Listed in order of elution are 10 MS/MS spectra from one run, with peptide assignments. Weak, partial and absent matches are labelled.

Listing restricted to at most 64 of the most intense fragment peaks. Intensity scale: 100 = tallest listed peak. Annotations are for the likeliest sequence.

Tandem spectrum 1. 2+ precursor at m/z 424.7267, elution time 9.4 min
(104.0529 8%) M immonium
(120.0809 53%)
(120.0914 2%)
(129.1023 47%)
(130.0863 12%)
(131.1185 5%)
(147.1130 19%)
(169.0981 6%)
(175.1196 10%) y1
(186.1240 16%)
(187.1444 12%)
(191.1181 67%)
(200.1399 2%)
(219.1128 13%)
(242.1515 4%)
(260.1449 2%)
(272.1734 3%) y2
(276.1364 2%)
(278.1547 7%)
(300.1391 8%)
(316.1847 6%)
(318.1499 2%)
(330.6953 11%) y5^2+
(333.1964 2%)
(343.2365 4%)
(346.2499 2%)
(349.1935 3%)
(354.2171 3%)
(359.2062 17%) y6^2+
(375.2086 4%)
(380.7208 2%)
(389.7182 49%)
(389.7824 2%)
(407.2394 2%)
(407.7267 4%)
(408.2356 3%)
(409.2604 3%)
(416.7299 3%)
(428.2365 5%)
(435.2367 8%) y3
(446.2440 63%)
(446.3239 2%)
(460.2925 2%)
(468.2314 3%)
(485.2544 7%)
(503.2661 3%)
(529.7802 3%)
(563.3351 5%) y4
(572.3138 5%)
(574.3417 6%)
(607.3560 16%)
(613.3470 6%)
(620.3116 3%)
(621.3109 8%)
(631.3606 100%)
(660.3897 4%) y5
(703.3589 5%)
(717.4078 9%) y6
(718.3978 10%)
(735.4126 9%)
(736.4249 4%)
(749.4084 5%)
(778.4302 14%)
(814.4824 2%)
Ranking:
- MGPKYPR (good)
Monoisotopic mass: 847.4374 Da | Mass error: +1.7 ppm | Share of listed intensity explained: 10% | Species: Methanococcus maripaludis | Residues whose order the peaks leave open: none
Probably co-isolated: AFGKPAMK (2+), giving 147.1130 y1 | 219.1128 b2 | 276.1364 b3 | 278.1547 y2 | 349.1935 y3 | 446.2440 y4 | 574.3417 y5 | 631.3606 y6 | 703.3589 b7 | 778.4302 y7

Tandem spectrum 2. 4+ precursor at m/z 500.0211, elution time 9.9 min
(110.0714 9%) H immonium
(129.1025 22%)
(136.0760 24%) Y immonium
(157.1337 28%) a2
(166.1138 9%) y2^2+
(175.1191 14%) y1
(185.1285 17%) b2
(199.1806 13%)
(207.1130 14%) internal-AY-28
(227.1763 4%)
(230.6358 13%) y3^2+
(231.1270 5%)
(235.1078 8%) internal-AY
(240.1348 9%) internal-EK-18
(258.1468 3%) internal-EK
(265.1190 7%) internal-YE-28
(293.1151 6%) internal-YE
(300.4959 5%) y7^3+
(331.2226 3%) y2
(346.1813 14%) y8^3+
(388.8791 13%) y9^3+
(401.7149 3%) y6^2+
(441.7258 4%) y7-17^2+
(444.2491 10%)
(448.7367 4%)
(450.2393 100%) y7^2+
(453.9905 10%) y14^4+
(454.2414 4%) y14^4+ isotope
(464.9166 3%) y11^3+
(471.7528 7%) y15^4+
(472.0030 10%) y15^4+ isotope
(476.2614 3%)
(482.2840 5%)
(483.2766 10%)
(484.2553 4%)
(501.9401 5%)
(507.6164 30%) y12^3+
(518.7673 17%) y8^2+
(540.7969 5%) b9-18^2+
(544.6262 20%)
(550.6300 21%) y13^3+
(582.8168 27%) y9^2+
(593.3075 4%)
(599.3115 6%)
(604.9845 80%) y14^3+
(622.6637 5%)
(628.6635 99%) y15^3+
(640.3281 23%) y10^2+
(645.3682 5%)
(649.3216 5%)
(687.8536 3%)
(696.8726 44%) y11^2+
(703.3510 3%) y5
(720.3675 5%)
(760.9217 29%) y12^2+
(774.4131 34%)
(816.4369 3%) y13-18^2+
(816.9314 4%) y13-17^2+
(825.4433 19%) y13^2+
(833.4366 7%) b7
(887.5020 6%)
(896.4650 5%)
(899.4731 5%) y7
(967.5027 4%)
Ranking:
- IAYEKLDKHPVNEERR (firm)
Monoisotopic mass: 1996.0490 Da | Mass error: +3.1 ppm | Share of listed intensity explained: 80% | Species: Methanococcus maripaludis | Residues whose order the peaks leave open: N12-E13

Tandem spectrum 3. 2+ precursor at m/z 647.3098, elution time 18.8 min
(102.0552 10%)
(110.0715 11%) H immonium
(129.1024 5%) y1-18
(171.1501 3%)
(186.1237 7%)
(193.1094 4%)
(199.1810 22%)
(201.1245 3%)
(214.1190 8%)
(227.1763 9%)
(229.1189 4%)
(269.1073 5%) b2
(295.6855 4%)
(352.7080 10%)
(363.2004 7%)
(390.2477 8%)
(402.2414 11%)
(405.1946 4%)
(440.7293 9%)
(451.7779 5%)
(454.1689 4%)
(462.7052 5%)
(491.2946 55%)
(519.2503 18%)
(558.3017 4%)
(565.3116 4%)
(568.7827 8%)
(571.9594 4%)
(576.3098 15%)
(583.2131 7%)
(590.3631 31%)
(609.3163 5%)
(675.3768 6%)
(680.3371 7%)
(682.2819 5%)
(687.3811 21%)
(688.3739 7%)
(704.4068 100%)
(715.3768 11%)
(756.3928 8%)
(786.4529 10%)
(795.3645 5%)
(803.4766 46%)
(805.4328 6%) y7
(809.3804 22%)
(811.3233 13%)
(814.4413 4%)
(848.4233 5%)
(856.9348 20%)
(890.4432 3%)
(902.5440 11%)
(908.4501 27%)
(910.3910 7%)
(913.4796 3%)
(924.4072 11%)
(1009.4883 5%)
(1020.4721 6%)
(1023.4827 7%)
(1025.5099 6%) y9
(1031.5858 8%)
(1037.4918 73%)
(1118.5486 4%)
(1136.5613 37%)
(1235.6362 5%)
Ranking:
- HMGYPVFNSNK (tentative)
Probably co-isolated: LLSNHDEVEVVNVTSRK (3+), giving 227.1763 b2 | 390.2477 y3 | 491.2946 y4 | 565.3116 b5 | 590.3631 y5 | 680.3371 b6 | 704.4068 y6 | 803.4766 y7 | 809.3804 b7 | 902.5440 y8 | 908.4501 b8 | 1031.5858 y9 | 1037.4918 b9 | 1136.5613 b10

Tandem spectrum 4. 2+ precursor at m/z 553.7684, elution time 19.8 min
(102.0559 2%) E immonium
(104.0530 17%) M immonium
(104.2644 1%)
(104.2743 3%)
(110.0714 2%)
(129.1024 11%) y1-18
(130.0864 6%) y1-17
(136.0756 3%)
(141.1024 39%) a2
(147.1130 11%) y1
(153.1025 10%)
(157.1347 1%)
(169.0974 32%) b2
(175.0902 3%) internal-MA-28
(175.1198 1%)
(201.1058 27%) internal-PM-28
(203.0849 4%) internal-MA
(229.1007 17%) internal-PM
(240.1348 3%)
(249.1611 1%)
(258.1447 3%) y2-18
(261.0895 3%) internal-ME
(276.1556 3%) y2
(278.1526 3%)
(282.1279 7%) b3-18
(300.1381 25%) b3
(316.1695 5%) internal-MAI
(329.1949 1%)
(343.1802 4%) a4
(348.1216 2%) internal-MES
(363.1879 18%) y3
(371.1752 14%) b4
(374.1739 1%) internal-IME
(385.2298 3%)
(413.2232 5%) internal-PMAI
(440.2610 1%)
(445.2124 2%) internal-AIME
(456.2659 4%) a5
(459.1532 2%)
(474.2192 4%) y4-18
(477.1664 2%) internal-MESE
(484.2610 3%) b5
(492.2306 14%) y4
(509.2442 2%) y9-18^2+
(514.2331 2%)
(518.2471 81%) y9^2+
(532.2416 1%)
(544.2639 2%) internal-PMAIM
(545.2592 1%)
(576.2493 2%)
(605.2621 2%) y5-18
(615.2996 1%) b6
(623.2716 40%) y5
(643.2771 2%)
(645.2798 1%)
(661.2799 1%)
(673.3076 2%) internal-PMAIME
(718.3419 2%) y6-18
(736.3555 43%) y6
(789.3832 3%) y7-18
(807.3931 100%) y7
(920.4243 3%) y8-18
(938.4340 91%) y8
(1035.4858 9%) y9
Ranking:
- APMAIMESEK (firm)
Monoisotopic mass: 1105.5148 Da | Mass error: +6.8 ppm | Share of listed intensity explained: 93% | Species: Methanococcus maripaludis | Residues whose order the peaks leave open: none

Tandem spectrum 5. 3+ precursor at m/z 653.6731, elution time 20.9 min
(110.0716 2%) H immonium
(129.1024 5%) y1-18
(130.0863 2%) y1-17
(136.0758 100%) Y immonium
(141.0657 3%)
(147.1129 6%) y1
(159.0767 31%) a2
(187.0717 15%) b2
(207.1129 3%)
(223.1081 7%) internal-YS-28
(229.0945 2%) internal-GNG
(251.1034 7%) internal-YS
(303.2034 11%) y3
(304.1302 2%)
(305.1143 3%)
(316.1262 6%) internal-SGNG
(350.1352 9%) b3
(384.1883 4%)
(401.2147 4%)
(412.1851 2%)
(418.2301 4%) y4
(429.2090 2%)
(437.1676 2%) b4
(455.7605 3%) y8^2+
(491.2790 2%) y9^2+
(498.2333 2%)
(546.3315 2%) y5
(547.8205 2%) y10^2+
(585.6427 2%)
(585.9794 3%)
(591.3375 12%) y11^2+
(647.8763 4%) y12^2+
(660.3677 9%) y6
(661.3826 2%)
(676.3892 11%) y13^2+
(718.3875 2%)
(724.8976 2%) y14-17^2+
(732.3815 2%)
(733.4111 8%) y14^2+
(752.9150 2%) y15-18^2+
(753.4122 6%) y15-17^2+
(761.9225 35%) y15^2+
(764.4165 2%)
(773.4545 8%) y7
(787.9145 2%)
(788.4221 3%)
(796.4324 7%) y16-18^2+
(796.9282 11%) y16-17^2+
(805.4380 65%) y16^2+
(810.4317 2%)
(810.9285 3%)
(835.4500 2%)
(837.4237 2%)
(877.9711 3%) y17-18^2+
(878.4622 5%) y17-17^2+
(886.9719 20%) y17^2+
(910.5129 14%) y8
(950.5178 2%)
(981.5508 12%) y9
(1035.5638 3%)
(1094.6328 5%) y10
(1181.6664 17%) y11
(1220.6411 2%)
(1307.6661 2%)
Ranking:
- DAYSGNGISLAHINKDGVK (firm)
Monoisotopic mass: 1957.9858 Da | Mass error: +6.0 ppm | Share of listed intensity explained: 88% | Species: Methanococcus maripaludis | Residues whose order the peaks leave open: D1-A2, G17-V18

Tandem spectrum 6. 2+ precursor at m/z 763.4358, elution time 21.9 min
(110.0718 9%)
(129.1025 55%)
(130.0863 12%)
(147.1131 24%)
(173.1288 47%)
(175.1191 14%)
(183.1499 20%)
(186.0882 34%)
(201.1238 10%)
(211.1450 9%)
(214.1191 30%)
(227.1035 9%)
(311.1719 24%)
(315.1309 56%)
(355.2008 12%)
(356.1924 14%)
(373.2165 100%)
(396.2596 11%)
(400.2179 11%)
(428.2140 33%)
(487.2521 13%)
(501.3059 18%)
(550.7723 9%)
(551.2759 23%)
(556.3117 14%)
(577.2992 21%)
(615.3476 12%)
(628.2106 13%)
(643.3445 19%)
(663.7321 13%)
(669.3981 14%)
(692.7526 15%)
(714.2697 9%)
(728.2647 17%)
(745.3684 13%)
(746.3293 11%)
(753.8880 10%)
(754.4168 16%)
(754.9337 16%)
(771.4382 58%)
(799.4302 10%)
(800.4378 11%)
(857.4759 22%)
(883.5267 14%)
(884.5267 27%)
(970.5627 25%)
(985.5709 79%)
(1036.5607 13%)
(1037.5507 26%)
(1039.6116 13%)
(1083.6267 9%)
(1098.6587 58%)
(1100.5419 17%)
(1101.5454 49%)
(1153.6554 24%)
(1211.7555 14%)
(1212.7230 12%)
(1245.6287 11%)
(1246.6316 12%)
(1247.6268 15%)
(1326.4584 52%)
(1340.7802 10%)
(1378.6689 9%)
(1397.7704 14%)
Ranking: no confident match

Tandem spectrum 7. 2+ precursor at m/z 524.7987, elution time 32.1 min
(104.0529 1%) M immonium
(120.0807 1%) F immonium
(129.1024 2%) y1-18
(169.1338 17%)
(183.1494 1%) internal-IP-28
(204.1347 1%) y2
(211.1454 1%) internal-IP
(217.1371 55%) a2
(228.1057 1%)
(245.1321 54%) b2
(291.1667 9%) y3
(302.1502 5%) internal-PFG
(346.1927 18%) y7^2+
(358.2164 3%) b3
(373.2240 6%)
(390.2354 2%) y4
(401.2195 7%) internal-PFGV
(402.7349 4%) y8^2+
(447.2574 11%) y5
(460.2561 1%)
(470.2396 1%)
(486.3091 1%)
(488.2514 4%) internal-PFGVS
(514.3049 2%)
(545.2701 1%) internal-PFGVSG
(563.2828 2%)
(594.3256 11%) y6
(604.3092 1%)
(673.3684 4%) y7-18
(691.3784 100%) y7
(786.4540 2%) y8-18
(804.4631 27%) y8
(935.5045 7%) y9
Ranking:
- IMIPFGVSGK (firm)
Monoisotopic mass: 1047.5787 Da | Mass error: +4.0 ppm | Share of listed intensity explained: 91% | Species: Methanococcus maripaludis | Residues whose order the peaks leave open: G9-K10

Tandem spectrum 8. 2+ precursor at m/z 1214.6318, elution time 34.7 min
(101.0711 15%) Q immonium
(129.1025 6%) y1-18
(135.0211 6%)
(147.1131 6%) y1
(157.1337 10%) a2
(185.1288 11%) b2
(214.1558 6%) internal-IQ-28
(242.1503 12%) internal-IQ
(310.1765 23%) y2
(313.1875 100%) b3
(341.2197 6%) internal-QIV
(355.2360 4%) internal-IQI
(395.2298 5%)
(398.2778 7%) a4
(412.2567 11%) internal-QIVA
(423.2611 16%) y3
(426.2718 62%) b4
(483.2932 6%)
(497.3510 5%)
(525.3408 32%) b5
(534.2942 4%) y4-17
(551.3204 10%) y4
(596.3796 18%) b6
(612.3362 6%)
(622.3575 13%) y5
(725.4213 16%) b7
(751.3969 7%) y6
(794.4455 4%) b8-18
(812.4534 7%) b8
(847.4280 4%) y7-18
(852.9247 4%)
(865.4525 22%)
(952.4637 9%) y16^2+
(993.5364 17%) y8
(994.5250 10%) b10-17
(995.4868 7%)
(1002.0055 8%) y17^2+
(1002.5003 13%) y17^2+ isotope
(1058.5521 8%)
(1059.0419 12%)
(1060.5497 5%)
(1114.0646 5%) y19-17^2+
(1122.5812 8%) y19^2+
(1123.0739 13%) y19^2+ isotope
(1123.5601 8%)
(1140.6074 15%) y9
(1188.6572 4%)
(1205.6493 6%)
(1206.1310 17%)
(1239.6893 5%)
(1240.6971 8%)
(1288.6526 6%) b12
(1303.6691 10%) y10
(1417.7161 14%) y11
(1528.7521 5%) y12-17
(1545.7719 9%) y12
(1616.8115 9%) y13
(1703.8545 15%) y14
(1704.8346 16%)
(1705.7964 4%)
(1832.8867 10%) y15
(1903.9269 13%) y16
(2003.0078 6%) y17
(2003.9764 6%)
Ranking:
- AIQIVAESAQNYFKNEAQLYK (firm)
Monoisotopic mass: 2427.2434 Da | Mass error: +2.3 ppm | Share of listed intensity explained: 79% | Species: Methanococcus maripaludis | Residues whose order the peaks leave open: A1-I2, K14-N15

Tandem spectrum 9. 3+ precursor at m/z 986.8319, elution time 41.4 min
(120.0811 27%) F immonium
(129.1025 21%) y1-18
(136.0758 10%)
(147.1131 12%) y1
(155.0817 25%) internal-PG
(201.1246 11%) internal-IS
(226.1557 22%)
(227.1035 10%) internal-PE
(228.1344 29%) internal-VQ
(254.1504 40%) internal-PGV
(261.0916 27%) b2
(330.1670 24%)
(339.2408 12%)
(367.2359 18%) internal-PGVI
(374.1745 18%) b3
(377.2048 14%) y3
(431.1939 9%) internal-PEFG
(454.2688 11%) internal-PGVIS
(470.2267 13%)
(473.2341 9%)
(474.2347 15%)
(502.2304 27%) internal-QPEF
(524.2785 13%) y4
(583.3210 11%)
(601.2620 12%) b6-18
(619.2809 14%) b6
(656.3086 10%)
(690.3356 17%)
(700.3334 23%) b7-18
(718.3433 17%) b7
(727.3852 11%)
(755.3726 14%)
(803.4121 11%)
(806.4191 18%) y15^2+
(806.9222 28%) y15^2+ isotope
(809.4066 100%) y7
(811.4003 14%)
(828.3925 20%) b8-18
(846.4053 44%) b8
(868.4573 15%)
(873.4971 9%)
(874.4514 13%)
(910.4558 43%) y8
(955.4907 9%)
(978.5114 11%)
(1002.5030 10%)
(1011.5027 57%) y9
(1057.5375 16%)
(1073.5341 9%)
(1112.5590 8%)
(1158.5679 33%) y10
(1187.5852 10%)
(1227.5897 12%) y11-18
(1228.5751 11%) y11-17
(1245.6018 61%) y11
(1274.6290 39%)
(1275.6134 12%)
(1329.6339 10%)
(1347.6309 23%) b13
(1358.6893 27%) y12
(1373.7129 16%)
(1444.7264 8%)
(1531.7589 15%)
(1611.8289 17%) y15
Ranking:
- MEISGTVQPEFGAPGVISFTTPSTFTEK (good)
Monoisotopic mass: 2957.4368 Da | Mass error: +12.5 ppm | Share of listed intensity explained: 68% | Species: Methanococcus maripaludis | Residues whose order the peaks leave open: M1-E2, S4-T6, P9-A13, P14-V16, P22-T24, T26-E27
Probably co-isolated: TLDISAVSNAQAIADEVEK (2+), giving 330.1670 b3 | 690.3356 y6 | 803.4121 y7 | 874.4514 y8 | 1274.6290 y12 | 1444.7264 y14 | 1531.7589 y15

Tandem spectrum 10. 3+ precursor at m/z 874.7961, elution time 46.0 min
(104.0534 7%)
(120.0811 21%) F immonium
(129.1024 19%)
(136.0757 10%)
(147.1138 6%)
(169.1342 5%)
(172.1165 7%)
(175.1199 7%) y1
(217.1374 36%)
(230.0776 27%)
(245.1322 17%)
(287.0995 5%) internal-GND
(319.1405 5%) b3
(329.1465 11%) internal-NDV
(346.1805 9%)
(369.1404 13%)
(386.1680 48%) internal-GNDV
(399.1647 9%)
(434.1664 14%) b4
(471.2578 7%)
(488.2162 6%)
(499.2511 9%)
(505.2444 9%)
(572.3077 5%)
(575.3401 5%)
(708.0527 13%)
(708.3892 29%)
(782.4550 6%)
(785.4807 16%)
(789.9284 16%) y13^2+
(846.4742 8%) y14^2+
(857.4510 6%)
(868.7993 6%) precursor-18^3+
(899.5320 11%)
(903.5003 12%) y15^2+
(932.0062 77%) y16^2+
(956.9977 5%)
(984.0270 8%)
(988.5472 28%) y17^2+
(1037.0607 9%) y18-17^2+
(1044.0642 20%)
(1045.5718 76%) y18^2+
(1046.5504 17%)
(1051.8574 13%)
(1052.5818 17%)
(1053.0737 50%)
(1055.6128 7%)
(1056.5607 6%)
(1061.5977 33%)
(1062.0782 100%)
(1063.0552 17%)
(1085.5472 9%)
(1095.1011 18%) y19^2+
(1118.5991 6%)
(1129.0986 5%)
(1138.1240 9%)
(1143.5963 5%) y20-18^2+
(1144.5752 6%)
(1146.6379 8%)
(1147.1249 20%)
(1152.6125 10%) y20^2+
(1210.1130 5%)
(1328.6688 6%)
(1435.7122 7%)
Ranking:
- FGNDVNLGNISFEEVISLETLRR (good)
Monoisotopic mass: 2621.3449 Da | Mass error: +8.2 ppm | Share of listed intensity explained: 36% | Species: Methanococcus maripaludis | Residues whose order the peaks leave open: F1-N3, S11-R22
Probably co-isolated: MITPWDVSDDLDYKKTMEQFGVNPISEIVK (4+), giving 147.1138 y1 | 245.1322 b2 | 346.1805 b3 | 575.3401 y5 | 785.4807 y7 | 1055.6128 y10

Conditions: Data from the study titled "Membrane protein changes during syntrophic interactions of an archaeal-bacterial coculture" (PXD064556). Species in the dataset: Nitratidesulfovibrio vulgaris str. Hildenborough and Methanococcus maripaludis S2. Recorded for this sample: treatment: monoculture; material: whole cells; medium: CCMA medium, anaerobic, 37 °C; time: stationary phase. Enzyme used for proteolysis: trypsin. Instrument: Orbitrap Exploris 480, HCD.